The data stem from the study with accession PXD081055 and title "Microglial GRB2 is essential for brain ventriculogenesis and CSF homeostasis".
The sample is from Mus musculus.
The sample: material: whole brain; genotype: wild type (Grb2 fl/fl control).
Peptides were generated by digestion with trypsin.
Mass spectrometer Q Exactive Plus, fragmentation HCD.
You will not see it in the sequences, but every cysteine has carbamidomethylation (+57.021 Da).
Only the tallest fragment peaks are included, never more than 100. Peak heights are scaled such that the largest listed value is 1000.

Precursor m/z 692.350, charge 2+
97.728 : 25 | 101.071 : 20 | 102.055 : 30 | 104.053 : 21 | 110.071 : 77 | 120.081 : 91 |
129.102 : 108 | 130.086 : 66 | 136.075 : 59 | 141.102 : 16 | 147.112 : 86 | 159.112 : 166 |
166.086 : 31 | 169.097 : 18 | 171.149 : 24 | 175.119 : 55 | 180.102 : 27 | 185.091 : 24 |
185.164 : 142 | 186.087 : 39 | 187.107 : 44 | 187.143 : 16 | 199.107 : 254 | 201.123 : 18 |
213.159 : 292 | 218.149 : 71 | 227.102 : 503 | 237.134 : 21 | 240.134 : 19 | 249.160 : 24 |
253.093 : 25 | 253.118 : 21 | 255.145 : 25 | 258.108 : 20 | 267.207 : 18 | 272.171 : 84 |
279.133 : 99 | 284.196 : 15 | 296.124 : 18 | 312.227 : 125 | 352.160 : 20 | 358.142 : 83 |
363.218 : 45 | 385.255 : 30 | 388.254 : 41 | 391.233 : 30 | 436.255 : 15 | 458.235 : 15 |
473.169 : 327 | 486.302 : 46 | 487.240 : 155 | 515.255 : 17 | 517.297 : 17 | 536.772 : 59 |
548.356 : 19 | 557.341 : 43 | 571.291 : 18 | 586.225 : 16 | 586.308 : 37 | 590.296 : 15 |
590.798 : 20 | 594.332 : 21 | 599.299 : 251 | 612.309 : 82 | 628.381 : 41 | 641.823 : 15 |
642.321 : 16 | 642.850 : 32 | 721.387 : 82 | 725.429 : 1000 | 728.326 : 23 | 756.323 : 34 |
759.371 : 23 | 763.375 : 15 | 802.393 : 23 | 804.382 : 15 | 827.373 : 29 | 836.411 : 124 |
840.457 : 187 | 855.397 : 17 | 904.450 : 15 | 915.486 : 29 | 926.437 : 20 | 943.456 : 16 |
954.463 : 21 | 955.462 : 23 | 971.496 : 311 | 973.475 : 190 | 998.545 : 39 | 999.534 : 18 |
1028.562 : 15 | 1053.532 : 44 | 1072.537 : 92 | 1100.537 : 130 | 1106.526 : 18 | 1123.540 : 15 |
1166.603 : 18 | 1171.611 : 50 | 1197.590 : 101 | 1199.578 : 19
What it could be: {"SVPEMDPAATIPR": "99%"}
PTMs: none | Molecular formula: C59H98N16O20S | Theoretical neutral mass: 1382.6864 Da | Bond coverage: 11 of 12 | From protein: TOM1-like protein 2 (Tom1l2, Q5SRX1) | Location: 168-180 | Species: Mus musculus | Neutral mass: 1382.685 Da
Assignments:
ion	m/z
y7+	725.429
internal-PEMD	473.169
y9+	971.496
y11++	599.299
y8+	840.457
a2+	159.112
y10+	1100.537
y11+	1197.590
y2+	272.171
internal-PEM	358.142
y1+	175.119
y4+	486.302
y7++	363.218
b2+	187.107
y5+	557.341
y6+	628.381
b7+	756.323
y3+	385.255
imm. E	102.055
y2-NH3+	255.145
a7+	728.326
y9-NH3+ M+1	955.462
imm. M	104.053
y9-NH3+	954.463
y11-H2O++ M+1	590.798
internal-PAA	240.134
b2-H2O+	169.097
y11-H2O++	590.296
Probable co-eluting peptide: VLVVHDGFEGLAK (2+, m/z 692.39): y1+ 147.112, b2+ 213.159, y2+ 218.149, b3+ 312.227, y4+ 388.254, y5+ 517.297, b5+ 548.356, y7+ 721.387, y8+ 836.411, y9+ 973.475, b10+ 1053.532, y10+ 1072.537, y11+ 1171.611